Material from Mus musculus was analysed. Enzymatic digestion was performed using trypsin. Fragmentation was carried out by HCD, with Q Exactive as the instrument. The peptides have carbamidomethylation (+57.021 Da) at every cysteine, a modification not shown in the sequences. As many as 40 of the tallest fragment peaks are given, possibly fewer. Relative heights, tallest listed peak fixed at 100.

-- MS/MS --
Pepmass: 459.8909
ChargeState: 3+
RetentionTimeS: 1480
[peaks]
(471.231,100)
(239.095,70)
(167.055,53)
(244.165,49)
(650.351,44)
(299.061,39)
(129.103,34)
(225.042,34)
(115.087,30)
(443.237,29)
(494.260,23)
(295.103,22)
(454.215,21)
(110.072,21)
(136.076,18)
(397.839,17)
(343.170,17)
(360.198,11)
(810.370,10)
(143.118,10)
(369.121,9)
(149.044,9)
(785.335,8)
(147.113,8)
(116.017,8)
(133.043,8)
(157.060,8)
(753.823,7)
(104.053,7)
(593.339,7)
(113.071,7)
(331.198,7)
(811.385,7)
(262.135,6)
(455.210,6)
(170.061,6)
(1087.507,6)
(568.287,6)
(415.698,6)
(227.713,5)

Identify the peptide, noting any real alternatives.
1. REGQPCGVYSPK [0.99]

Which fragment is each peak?
129.103 -> y1-18, 133.043 -> imm. C(cam), 136.076 -> imm. Y, 147.113 -> y1, 244.165 -> y2, 331.198 -> y3, 343.170 -> b3, 443.237 -> a4, 454.215 -> y8(2+), 471.231 -> b4, 494.260 -> y4, 568.287 -> b5, 593.339 -> y5, 650.351 -> y6, 785.335 -> b7, 810.370 -> y7

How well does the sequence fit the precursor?
The m/z should be 459.8908 in theory, so the error is +0.1 ppm.

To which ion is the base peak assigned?
m/z 471.231 is b4: the first 4 residues (REGQ), charge 1+.

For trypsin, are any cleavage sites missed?
Missed cleavages: 1; C-terminal to R1.